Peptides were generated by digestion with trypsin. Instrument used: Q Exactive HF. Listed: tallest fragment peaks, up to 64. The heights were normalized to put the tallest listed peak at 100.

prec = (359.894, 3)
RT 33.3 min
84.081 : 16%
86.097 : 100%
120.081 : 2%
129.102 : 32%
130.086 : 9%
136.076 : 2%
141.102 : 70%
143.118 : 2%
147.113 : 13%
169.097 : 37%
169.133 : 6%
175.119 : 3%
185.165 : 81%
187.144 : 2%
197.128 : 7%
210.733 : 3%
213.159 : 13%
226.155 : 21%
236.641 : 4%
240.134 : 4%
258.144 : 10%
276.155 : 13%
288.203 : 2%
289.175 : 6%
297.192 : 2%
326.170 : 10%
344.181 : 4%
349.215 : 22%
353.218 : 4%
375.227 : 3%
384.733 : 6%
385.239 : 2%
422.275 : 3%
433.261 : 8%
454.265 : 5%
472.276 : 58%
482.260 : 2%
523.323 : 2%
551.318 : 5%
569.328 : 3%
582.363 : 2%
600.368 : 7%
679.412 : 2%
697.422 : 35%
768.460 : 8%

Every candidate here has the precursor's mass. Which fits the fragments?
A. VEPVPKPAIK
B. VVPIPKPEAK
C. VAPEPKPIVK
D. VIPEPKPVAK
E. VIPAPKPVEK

Best fit: E
Ion types: b and y; matched: 2 for A, 1 for B, 1 for C, 5 for D and 12 for E.

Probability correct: 0.99
Peak assignments: 84.081 [imm K-NH3], 86.097 [imm L/I], 129.102 [y1-H2O], 130.086 [y1-NH3], 141.102 [int PA-CO], 147.113 [y1], 169.097 [int PA], 169.133 [int PV-CO], 185.165 [a2], 197.128 [int PV], 213.159 [b2], 226.155 [int PK], 236.641 [y4++], 258.144 [y2-H2O], 276.155 [y2], 289.175 [y8+++], 297.192 [int APK], 326.170 [int PVE], 349.215 [y6++], 375.227 [y3], 384.733 [y7++], 422.275 [int PKPV], 433.261 [y8++], 454.265 [y4-H2O], 472.276 [y4], 551.318 [int PKPVE], 582.363 [y5-H2O], 600.368 [y5], 679.412 [y6-H2O], 697.422 [y6], 768.460 [y7]